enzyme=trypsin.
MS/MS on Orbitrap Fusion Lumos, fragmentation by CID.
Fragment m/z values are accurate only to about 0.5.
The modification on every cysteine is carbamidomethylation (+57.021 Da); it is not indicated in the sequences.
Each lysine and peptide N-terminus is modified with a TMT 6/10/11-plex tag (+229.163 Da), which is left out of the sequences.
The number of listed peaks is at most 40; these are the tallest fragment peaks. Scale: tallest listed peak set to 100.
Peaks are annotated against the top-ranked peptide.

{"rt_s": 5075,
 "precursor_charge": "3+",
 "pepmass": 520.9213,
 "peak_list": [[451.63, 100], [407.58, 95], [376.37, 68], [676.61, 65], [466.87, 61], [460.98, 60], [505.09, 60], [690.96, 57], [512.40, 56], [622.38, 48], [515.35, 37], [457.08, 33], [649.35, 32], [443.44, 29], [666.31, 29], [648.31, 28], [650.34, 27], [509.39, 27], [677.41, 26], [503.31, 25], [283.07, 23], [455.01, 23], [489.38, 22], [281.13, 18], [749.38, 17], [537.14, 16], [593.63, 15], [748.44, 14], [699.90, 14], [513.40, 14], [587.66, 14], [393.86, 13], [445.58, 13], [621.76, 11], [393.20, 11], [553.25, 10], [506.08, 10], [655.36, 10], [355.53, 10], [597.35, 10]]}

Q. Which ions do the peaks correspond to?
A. {"y3": 376.37, "b5²⁺": 407.58, "y7²⁺": 443.44, "b6²⁺": 457.08, "b10³⁺": 460.98, "y4": 489.38, "p-H2O³⁺": 515.35, "b7²⁺": 537.14, "b8²⁺": 593.63, "y5": 649.35, "b4": 676.61, "b4+i": 677.41, "y6": 748.44}

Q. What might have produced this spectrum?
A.
1) LSMDHVCLGHY (95%)